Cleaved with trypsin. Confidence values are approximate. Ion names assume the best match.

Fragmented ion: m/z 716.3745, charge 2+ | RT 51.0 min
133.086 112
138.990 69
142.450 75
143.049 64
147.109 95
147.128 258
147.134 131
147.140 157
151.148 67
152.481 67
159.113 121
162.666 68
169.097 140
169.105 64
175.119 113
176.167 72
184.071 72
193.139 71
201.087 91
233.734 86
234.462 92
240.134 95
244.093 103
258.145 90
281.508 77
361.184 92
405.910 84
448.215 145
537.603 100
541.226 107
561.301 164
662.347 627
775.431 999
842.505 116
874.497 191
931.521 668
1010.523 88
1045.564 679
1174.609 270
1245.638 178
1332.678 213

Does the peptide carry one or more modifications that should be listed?
No modification to report.

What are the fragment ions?
775.431 [y7] | 1045.564 [y10] | 931.521 [y9] | 662.347 [y6] | 1174.609 [y11] | 1332.678 [y13] | 874.497 [y8] | 1245.638 [y12] | 561.301 [y5] | 448.215 [y4] | 169.097 [b2-H2O] | 159.113 [a2] | 175.119 [y1] | 541.226 [b6-NH3] | 244.093 [int EN] | 240.134 [b3-H2O] | 361.184 [y3] | 201.087 [int AE] | 258.145 [b3]

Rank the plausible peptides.
VSAENGVLTISGER
Confidence: confident

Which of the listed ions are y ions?
y1, y3, y4, y5, y6, y7, y8, y9, y10, y11, y12 and y13.